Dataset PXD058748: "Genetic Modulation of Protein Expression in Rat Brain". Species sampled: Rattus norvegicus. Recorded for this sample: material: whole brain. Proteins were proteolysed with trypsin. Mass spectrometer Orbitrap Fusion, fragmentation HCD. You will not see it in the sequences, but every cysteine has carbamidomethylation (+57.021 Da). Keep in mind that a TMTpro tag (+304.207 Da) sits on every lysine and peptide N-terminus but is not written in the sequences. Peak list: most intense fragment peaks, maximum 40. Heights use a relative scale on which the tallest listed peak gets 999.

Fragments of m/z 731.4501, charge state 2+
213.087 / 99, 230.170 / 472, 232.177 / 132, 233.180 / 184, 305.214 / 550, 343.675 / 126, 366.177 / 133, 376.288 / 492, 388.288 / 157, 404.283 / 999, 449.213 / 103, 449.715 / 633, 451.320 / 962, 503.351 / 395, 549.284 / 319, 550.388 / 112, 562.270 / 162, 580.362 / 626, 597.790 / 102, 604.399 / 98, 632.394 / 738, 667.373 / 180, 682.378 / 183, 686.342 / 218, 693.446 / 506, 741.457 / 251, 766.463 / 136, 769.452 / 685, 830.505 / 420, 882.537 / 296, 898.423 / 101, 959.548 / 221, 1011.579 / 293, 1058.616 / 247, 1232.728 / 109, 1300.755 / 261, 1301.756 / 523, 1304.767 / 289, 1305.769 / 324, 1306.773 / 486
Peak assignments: 305.214 [cleaved tag], 366.177 [internal VEH], 376.288 [a1], 404.283 [b1], 451.320 [y1], 503.351 [b2], 580.362 [y2], 604.399 [a3], 632.394 [b3], 693.446 [y3], 741.457 [a4], 769.452 [b4], 830.505 [y4], 882.537 [b5], 959.548 [y5], 1011.579 [b6], 1058.616 [y6]
First choice: VVEHLEK 99%
PTMs: only the fixed ones; Calculated mass: 1460.8848 Da; Intensity explained: 59%